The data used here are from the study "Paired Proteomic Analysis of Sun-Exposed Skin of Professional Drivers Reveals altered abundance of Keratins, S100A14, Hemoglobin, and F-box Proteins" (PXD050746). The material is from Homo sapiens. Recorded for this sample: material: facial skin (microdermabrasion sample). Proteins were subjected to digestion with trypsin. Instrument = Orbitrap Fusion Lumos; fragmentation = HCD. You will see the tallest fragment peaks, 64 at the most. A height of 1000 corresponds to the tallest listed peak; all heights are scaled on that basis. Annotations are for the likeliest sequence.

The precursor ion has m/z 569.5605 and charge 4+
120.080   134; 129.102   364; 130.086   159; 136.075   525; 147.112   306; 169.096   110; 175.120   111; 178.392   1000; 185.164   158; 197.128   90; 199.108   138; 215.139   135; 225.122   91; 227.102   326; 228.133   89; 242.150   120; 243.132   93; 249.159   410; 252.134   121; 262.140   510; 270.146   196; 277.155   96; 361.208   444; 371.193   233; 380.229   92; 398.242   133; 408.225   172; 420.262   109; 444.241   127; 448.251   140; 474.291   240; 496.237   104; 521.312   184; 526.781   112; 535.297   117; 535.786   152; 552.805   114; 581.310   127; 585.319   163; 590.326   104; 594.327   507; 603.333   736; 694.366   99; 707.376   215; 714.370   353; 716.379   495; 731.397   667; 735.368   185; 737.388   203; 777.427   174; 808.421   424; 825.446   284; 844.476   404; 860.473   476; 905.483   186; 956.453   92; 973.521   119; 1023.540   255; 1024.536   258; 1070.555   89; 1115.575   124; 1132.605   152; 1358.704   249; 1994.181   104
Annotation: 129.10 is y1-18 | 130.09 is y1-17 | 147.11 is y1 | 197.13 is a2 | 225.12 is b2 | 496.24 is b5 | 526.78 is y10-18^2 | 535.79 is y10^2 | 714.37 is y7-17 | 731.40 is y7 | 844.48 is y8 | 973.52 is y9 | 1070.56 is y10
Rank 1: [Gln->pyro-Glu]-QLDGVPATIDVLPEIVEAVEGK, 70% / TLNRLLM[Oxidation]HHIRDC[Carbamidomethyl]LPELK, 15%
The evidence is split between these peptides.